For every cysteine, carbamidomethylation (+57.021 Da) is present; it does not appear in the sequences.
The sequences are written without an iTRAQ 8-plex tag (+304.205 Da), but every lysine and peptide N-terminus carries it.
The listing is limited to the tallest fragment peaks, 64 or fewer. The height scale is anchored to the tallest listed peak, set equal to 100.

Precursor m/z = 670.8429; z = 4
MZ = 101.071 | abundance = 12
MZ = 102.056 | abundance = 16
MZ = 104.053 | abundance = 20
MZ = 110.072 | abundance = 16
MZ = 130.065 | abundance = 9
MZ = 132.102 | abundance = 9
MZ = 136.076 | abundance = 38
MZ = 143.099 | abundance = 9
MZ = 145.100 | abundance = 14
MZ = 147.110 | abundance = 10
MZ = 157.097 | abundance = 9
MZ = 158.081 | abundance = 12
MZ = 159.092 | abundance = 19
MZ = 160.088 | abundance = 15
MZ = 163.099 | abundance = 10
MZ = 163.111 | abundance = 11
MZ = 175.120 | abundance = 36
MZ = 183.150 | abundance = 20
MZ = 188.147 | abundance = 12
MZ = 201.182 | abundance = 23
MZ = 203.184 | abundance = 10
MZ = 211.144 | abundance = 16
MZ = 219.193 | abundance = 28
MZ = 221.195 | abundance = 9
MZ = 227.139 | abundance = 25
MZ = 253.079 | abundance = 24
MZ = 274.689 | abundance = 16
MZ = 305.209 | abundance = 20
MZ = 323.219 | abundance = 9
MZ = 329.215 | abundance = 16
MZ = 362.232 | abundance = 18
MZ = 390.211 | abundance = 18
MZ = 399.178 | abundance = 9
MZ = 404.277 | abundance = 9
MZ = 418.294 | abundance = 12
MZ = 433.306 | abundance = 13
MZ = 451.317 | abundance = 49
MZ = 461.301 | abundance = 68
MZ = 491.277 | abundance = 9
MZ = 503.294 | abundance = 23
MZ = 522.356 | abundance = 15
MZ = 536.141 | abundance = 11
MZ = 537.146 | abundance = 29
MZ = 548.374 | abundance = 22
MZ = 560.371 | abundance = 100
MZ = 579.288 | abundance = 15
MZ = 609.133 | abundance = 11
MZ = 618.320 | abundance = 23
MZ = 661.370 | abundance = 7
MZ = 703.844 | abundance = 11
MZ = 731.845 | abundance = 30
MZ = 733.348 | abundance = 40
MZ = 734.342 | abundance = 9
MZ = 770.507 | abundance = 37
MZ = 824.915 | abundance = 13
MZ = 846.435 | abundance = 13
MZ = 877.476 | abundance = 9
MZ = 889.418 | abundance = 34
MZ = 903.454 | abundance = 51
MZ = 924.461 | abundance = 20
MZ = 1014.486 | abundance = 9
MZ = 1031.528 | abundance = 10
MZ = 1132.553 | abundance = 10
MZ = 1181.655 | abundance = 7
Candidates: {"GVVPLMGSEGESTTQGLDDLSQR": "99%"}
PTMs: only the fixed ones
Theoretical neutral mass: 2679.3328 Da
Precursor error: +3.6 ppm
Intensity explained: 40%
Backbone bonds with an ion: 12 of 22
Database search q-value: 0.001
Neutral mass: 2679.342 Da
Order not shown by the fragments: P4-L5, M6-T13, T14-Q15, S21-Q22
What each peak is: {"101.071": "immonium Q", "102.056": "immonium E", "104.053": "immonium M", "175.120": "y1", "362.232": "b1", "390.211": "y3", "433.306": "a2", "461.301": "b2", "503.294": "y4", "560.371": "b3", "618.320": "y5", "733.348": "y6", "770.507": "b5", "846.435": "y7", "903.454": "y8", "1014.486": "y9-NH3", "1132.553": "y10"}

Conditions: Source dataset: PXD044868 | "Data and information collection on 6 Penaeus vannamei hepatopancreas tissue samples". Species sampled: Penaeus vannamei. Recorded for this sample: material: hepatopancreas; treatment: white spot syndrome virus infection; time: 12 h post infection. The proteins had been digested by trypsin. The instrument in this experiment was Q Exactive HF.